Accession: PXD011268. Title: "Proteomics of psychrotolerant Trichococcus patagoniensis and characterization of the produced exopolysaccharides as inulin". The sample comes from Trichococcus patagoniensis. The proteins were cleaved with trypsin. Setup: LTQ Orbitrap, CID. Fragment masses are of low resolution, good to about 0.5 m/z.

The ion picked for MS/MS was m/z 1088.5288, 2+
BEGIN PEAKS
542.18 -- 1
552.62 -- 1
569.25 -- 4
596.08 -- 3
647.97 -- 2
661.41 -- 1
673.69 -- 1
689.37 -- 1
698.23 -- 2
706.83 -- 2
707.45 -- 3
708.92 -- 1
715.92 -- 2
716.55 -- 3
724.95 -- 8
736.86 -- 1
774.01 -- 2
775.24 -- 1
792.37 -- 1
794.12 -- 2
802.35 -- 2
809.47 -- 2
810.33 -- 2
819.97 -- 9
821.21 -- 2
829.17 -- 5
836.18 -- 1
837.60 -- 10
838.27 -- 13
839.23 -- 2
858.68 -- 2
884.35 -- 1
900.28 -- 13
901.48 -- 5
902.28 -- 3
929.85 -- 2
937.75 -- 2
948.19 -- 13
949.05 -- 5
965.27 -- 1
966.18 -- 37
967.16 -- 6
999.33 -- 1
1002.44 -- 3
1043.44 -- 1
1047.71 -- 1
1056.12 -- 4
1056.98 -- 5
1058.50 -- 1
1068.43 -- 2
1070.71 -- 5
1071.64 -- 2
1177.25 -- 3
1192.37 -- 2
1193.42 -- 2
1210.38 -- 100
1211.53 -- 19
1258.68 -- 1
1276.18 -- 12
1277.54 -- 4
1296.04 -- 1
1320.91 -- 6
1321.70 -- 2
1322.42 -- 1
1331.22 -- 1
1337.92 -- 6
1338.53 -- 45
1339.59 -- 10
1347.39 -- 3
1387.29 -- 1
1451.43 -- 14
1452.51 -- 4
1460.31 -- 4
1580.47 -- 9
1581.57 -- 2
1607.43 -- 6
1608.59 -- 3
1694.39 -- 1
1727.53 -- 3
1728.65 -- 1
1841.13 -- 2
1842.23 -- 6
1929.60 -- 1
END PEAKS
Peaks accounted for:
569.25  y5
715.92  y6 +M(ox)
829.17  y7 +L
900.28  y8 +A
1210.38  y11 +PNV
1338.53  y12 +Q
1451.43  y13 +I
1580.47  y14 +E
1727.53  y15 +F
937.75  y16++ +M(ox)
1002.44  y17++ +E
596.08  b5
724.95  b6 +E
838.27  b7 +I
966.18  b8 +Q
1177.25  b10 +PN
1276.18  b11 +V
1347.39  b12 +A
1460.31  b13 +L
1607.43  b14 +M(ox)
1193.42  y11-NH3
819.97  b7-H2O
948.19  b8-H2O
839.23  b7 isotope
967.16  b8 isotope
1211.53  y11 isotope
1339.59  y12 isotope
1452.51  y13 isotope
1581.57  y14 isotope
1608.59  b14 isotope
1728.65  y15 isotope
Rank 1: TAEM(ox)FEIQPNVALM(ox)SFSTK
Conf.: 99%
Chemical formula: C95H150N22O32S2
Calculated mass: 2175.0228 Da
Intensity explained: 75%
Bonds covered: 12 of 18
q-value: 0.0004
Protein match: Phosphate acetyltransferase (C8U37_12332, A0A2T5IBR3)
Residues whose order the peaks leave open: T1-A2, P9-N10, S15-K19